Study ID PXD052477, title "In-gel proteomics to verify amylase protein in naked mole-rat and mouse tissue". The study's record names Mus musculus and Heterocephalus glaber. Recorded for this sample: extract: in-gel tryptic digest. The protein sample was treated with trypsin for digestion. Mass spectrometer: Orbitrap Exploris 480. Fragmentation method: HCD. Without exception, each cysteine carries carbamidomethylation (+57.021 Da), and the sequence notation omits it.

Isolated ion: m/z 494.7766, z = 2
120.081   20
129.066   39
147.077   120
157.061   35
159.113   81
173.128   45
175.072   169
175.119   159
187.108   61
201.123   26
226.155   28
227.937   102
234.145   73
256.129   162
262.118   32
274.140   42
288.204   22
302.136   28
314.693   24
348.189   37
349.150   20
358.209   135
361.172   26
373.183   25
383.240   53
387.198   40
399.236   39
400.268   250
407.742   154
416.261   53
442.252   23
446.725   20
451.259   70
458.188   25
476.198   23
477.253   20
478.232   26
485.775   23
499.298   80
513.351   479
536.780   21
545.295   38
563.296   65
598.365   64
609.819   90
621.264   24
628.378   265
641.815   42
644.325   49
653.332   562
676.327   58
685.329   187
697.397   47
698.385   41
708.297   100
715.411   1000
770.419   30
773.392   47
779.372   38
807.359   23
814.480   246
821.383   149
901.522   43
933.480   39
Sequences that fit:
#1 SSVSDLPKR | confident, 99%
Modifications: none
Chemical formula: C41H73N13O15
Explained intensity: 61%
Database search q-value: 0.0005
Fragment ions:
- y1 +R, 175.12
- y3 +PK, 400.27
- y4 +L, 513.35
- y5 +D, 628.38
- y5²⁺, 314.69
- y6 +S, 715.41
- y6²⁺, 358.21
- y7 +V, 814.48
- y7²⁺, 407.74
- y8²⁺ +S, 451.26
- b2 +SS, 175.07
- b3 +V, 274.14
- b4 +S, 361.17
- b5 +D, 476.20
- y3-NH3, 383.24
- y6-H2O, 697.40
- y6-NH3, 698.39
- y8-H2O²⁺, 442.25
- b2-H2O, 157.06
- b3-H2O, 256.13
- b5-H2O, 458.19
- a2, 147.08
- prec-H2O²⁺, 485.78
- internal SV-CO, 159.11
- internal SV, 187.11
- internal PK, 226.16
- internal VSD, 302.14